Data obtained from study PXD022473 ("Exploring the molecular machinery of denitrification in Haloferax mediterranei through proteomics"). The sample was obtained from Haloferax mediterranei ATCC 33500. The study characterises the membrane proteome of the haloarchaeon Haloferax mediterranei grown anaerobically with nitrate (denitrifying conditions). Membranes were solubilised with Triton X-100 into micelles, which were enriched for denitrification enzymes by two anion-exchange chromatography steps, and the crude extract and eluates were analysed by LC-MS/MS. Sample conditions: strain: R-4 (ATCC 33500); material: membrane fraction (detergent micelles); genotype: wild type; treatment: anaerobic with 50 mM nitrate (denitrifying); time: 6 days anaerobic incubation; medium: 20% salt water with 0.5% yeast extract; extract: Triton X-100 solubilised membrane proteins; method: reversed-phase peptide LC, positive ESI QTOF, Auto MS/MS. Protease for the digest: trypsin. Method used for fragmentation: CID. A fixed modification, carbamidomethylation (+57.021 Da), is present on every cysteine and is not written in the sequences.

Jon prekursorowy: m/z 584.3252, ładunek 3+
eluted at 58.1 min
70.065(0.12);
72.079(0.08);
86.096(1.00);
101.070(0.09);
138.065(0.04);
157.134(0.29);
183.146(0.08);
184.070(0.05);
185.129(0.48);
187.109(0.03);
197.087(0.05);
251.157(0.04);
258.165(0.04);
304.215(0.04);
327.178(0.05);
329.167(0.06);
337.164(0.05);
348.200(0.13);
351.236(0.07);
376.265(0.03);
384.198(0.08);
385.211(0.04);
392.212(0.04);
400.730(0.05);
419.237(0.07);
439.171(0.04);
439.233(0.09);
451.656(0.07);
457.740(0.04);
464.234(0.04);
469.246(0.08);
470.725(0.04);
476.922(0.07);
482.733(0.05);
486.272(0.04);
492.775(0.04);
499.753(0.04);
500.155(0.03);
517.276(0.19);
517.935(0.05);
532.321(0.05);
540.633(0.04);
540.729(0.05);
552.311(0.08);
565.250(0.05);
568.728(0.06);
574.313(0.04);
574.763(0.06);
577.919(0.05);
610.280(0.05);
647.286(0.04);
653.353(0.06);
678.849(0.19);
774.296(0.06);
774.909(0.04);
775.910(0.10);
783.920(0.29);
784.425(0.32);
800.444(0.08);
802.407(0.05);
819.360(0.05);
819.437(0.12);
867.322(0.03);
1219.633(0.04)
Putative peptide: IAPLHPLQNNTLTYR
Confidence: almost certain, 99%
Other contenders: none found
Modifications: none | Chemical formula: C79H127N23O22 | Calculated monoisotopic mass: 1749.9526 Da | Precursor mass error: +0.7 ppm | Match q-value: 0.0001 | Protein's organism: Haloferax mediterranei | Precursor neutral mass: 1749.954 Da | Residues whose order the peaks leave open: P3-L4, P6-N9, T13-R15
Peak assignments: 86.096 [L/I immonium], 185.129 [b2], 784.425 [y13++ 13C], 783.920 [y13++], 157.134 [a2], 678.849 [y11++], 348.200 [int PLH], 819.437 [y14++], 70.065 [P immonium], 439.233 [y3], 101.070 [Q immonium], 384.198 [y6++], 552.311 [y4], 419.237 [int APLH], 653.353 [y5], 532.321 [b5], 327.178 [y5++], 1219.633 [y10], 774.909 [y13-H2O++], 492.775 [b9++]